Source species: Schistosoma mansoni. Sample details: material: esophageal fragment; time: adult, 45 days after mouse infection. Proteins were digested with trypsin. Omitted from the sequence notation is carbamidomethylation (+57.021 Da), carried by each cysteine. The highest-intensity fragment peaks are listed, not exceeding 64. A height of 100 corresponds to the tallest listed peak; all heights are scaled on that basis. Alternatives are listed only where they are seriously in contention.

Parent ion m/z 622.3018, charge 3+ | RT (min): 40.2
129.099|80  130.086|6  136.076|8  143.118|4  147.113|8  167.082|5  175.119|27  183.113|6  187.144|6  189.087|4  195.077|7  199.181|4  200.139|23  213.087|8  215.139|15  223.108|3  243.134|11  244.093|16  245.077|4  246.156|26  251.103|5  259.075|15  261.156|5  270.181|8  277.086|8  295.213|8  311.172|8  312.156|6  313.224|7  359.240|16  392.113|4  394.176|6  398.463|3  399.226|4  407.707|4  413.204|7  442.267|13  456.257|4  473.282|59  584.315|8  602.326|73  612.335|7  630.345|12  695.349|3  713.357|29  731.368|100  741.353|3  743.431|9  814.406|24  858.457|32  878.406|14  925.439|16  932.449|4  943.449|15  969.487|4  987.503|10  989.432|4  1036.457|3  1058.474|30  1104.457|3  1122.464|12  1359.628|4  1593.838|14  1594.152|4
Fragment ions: 175.12: y1 | 246.16: y2 | 359.24: y3 | 473.28: y4 | 602.33: y5 | 731.37: y6 | 878.41: y7 | 1122.46: y9 | 200.14: b2 | 313.22: b3 | 442.27: b4 | 630.35: b6 | 743.43: b7 | 858.46: b8 | 987.50: b9 | 456.26: y4-NH3 | 584.32: y5-H2O | 713.36: y6-H2O | 814.41: y7-CH4SO | 943.45: y8-CH4SO | 989.43: y8-H2O | 1058.47: y9-CH4SO | 1104.46: y9-H2O | 183.11: b2-NH3 | 295.21: b3-H2O | 612.34: b6-H2O | 969.49: b9-H2O | 187.14: int. TL-CO | 189.09: int. ST | 215.14: int. TL | 243.13: int. LE | 244.09: int. EN | 245.08: int. DE | 259.08: int. EM(ox)-H2O | 277.09: int. EM(ox) | 392.11: int. DEM(ox)
Putative peptide: AKLESTLDEM(ox)EENLAR
Conf.: 99%
Modified residues: oxidation on M10; Precursor mass error: -2.6 ppm; Intensity explained: 73%; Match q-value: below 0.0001; Neutral mass: 1863.884 Da; Order taken from the database: A1-K2, S5-T6